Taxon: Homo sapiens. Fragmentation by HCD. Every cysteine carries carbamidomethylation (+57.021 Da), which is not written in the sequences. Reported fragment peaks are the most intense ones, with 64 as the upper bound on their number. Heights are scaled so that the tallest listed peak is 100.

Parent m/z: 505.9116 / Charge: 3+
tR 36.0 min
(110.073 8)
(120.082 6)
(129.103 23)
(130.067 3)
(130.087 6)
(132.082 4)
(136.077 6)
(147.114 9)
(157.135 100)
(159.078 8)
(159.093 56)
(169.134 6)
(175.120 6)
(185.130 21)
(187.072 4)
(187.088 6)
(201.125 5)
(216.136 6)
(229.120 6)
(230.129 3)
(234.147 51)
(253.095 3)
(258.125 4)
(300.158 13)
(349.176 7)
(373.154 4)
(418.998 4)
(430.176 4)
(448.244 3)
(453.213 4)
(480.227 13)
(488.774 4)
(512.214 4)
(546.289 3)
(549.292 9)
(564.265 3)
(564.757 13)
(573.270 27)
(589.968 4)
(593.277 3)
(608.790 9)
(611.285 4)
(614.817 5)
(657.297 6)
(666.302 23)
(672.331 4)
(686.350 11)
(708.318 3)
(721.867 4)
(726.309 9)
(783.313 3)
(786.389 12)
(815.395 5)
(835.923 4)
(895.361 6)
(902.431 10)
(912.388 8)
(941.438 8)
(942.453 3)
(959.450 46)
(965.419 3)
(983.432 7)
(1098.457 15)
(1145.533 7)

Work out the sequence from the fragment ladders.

Taking the precursor at m/z 505.9116 with its charge of 3+, we get a neutral mass of 1514.713 Da.

We read the y series from the C-terminus, starting from water plus a proton (19.018):
y1 147.114: +128.096 = K
y2 234.147: +87.033 = S
y3 349.176: +115.029 = D
y4 448.244: +99.068 = V
y5 549.292: +101.048 = T
y6 686.350: +137.058 = H
y7 815.395: +129.045 = E
y8 902.431: +87.036 = S
y9 959.450: +57.019 = G
y10 1145.533: +186.083 = W
From the last y ion to the intact peptide (MH+): 370.19 = an unresolved gap

b series, N-terminal residue first, counted from a proton (1.007):
b2 185.130: +184.123 = maybe A + L/I; order not shown
b3 300.158: +115.028 = D

Across the two ladders, b 300.158 to the complement of y 1145.533: 71.04 = A

Reading, N- to C-terminus: <184.123>DAWGSEHTVDSK (unresolved stretches are given as masses).

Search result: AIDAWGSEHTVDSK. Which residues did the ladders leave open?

Gap 184.123 -> AI (184.121)
Its calculated mass is 1514.700 Da, and the precursor gives 1514.713.

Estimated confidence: very strong
Explained peaks: 110.073 -> imm(H), 129.103 -> y1-H2O, 130.087 -> y1-NH3, 147.114 -> y1, 157.135 -> a2, 159.078 -> int(DA-CO), 159.093 -> imm(W), 185.130 -> b2, 187.072 -> int(DA), 201.125 -> int(TV), 216.136 -> y2-H2O, 229.120 -> int(ID), 230.129 -> int(AW-CO), 234.147 -> y2, 258.125 -> int(AW), 300.158 -> b3, 349.176 -> y3, 373.154 -> int(DAW), 430.176 -> int(DAWG), 448.244 -> y4, 453.213 -> int(HTVD), 480.227 -> y9++, 549.292 -> y5, 564.265 -> y10-H2O++, 564.757 -> y10-NH3++, 573.270 -> y10++, 608.790 -> y11++, 657.297 -> y12-H2O++, 666.302 -> y12++, 686.350 -> y6, 815.395 -> y7, 902.431 -> y8, 941.438 -> y9-H2O, 959.450 -> y9, 1145.533 -> y10